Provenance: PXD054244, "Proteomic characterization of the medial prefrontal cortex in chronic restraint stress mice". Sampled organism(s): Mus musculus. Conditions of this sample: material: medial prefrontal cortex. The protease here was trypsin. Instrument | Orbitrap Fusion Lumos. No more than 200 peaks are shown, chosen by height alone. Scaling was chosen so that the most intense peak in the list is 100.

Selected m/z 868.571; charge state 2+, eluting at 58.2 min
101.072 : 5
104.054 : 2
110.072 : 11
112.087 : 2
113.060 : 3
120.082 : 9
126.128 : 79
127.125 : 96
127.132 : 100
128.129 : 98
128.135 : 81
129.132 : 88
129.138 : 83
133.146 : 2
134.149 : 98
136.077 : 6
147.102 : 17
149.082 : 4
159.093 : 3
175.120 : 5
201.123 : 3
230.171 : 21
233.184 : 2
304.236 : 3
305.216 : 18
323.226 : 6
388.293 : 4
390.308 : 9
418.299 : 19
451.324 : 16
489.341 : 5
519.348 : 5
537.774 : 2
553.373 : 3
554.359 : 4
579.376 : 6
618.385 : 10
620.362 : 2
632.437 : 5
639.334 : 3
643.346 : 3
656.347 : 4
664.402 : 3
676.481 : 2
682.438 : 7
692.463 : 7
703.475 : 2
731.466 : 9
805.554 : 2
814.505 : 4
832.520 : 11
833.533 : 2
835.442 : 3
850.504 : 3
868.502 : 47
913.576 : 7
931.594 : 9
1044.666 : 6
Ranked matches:
1. (+304.21)-LAELTVLLQK(+304.21) | confident, 99%
Modifications: a TMTpro tag on the N-terminus and a TMTpro tag on K10 | Monoisotopic mass: 1735.1105 Da | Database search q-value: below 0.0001 | Protein: SUN domain-containing protein 1 (Sun1, Q9D666) | Position in protein: 508-517 | Residues whose order the peaks leave open: none
Ion assignments: immonium Q (101.07); tag reporter (126.13); tag reporter (127.13); tag reporter (127.13); tag reporter (128.13); tag reporter (128.14); tag reporter (129.13); tag reporter (129.14); tag reporter (133.15); tag reporter (134.15); internal-TV (201.12); tag ion (305.22); a1 (390.31); b1 (418.30); y1 (451.32); b2 (489.34); y2 (579.38); b3 (618.39); y3 (692.46); a4 (703.48); b4 (731.47); y4 (805.55); b5-18 (814.51); b5 (832.52); b6-18 (913.58); b6 (931.59); b7 (1044.67)